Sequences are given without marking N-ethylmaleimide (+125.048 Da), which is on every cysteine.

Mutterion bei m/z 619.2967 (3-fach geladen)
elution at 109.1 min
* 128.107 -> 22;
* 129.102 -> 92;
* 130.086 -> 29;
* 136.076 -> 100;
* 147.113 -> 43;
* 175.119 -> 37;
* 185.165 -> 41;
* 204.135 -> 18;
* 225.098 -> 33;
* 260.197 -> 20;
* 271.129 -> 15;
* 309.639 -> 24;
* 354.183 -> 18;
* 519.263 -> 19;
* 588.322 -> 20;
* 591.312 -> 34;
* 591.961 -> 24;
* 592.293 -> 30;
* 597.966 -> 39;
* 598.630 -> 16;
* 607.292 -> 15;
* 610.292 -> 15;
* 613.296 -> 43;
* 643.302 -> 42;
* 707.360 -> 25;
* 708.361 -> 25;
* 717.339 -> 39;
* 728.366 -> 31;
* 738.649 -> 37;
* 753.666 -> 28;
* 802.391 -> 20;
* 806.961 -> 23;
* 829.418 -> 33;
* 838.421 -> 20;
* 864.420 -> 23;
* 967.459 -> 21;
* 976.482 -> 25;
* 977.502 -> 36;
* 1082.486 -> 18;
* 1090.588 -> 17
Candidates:
- HSVFM(+15.99)VYFTHTGTQGK (99%)
Modifications: oxidation on M5; Elemental formula: C84H122N22O24S; Calculated mass: 1854.8723 Da; Cleavages seen: 9 of 15; Neutral mass: 1854.868 Da; Order not shown by the fragments: H1-S2, V3-M5, T11-Q14
Annotated peaks:
- 136.08: immonium Y
- 129.10: y1-H2O
- 147.11: y1
- 613.30: p-H2O 3+
- 597.97: p-CH4SO 3+
- 717.34: b6
- 591.31: y6
- 225.10: b2
- 829.42: y8
- 728.37: y7
- 130.09: y1-NH3
- 976.48: y9
- 309.64: b5 2+
- 204.14: y2

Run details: The sample was prepared from Drosophila melanogaster. Sample conditions: strain: S2R+; material: cells; genotype: control knockdown (lacZ dsRNA). Proteins were digested with trypsin. The instrument was Q Exactive Plus, and the fragmentation method was HCD.